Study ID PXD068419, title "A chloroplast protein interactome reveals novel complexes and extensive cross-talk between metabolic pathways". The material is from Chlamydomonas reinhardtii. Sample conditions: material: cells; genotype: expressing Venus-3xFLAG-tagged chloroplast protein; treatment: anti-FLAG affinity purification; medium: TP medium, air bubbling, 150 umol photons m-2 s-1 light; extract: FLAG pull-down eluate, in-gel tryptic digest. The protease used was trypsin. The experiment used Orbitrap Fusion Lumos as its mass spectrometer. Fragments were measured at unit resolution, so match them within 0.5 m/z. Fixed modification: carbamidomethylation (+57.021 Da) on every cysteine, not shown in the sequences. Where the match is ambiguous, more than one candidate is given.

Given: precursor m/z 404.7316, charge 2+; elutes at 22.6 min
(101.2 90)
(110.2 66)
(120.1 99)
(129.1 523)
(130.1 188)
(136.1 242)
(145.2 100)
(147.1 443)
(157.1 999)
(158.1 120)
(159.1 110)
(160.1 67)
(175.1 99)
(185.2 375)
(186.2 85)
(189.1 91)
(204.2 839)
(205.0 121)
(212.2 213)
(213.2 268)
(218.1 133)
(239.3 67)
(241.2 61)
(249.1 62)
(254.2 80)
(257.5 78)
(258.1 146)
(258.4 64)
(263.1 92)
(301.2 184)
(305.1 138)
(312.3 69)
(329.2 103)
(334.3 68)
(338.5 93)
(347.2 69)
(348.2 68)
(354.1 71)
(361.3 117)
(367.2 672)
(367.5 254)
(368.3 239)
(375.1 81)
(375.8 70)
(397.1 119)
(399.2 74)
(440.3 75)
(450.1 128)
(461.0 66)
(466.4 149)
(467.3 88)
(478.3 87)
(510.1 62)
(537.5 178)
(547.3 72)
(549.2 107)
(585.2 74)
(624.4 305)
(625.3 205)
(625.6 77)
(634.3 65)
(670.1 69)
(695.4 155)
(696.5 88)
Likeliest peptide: LASAVYGK
Confidence: 0.99
Modified residues: none
Error: -0.5 ppm
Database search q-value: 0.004
Order not fixed by the main ion series: S3-A4
Assignments: 157.1 a2; 204.2 y2; 367.2 y3; 129.1 y1-H2O; 147.1 y1; 185.2 b2; 624.4 y6; 136.1 immonium Y; 695.4 y7; 466.4 y4; 696.5 y7 isotope; 254.2 b3-H2O